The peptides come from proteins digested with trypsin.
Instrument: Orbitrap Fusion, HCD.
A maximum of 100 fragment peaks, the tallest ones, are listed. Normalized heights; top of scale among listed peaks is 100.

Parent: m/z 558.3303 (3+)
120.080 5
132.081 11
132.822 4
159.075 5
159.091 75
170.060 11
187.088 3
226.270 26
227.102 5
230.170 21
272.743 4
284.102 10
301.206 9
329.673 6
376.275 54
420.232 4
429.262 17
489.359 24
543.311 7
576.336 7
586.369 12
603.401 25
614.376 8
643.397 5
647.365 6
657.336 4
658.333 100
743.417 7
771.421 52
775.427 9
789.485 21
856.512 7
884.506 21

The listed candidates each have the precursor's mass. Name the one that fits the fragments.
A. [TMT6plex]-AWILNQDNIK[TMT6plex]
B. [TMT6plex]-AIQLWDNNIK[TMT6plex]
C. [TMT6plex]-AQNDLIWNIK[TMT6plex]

Select C ([TMT6plex]-AQNDLIWNIK[TMT6plex]). Matched b and y ions by option: 4 for A, 4 for B and 10 for C.

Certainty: 99%
What each peak is: y1 (376.28), y2 (489.36), y3 (603.40), y4 (789.49), b1 (301.21), b2 (429.26), b3 (543.31), b4 (658.33), b5 (771.42), b6 (884.51), y3-NH3 (586.37), a6 (856.51), imm(W) (159.09), intact tag (230.17)